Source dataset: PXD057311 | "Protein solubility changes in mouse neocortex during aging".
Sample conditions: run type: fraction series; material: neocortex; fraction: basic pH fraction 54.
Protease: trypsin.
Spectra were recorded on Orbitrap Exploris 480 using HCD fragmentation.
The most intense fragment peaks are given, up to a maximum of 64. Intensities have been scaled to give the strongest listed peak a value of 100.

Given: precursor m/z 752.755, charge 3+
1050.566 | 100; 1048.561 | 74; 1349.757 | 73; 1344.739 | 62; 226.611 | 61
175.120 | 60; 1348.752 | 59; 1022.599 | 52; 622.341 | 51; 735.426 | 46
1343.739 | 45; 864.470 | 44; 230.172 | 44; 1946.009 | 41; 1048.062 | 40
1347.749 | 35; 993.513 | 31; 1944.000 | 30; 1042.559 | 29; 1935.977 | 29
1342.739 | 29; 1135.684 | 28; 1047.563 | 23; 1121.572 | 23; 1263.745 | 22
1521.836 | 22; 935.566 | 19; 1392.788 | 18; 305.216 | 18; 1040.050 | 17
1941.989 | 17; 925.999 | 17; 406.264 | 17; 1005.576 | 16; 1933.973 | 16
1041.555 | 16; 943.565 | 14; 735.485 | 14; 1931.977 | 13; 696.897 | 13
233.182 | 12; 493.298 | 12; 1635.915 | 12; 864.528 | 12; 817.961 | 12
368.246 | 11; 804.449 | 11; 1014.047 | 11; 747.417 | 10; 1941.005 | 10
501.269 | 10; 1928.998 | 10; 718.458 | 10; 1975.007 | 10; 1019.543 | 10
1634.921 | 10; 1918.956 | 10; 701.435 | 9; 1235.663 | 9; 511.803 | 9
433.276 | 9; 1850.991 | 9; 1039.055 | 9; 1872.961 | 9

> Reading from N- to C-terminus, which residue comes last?
Arginine (R)

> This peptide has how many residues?
It has 14 residues.

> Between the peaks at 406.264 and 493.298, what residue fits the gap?
The gap is 87.034, which matches serine (S), residue mass 87.032.

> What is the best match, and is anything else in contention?
(tmtpro)-TSELEEQLSAEK(tmtpro)QR, near certain, 99%

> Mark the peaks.
y1+ at 175.12, tag ion at 305.22, y3++ at 368.25, b1+ at 406.26, b2+ at 493.30, y6++ at 511.80, b3+ at 622.34, y9++ at 696.90, y3-NH3+ at 718.46, b4+ at 735.43, y3+ at 735.49, y11++ at 817.96, b5+ at 864.47, y4+ at 864.53, y13++ at 926.00, y5+ at 935.57, b6+ at 993.51, y6-NH3+ at 1005.58, y6+ at 1022.60, b7+ at 1121.57, y7+ at 1135.68, y8+ at 1263.75, y9+ at 1392.79, y10+ at 1521.84, y11+ at 1634.92, y11+ M+1 at 1635.92, y13+ at 1850.99

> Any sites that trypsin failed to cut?
The number of missed sites is 1: after K12.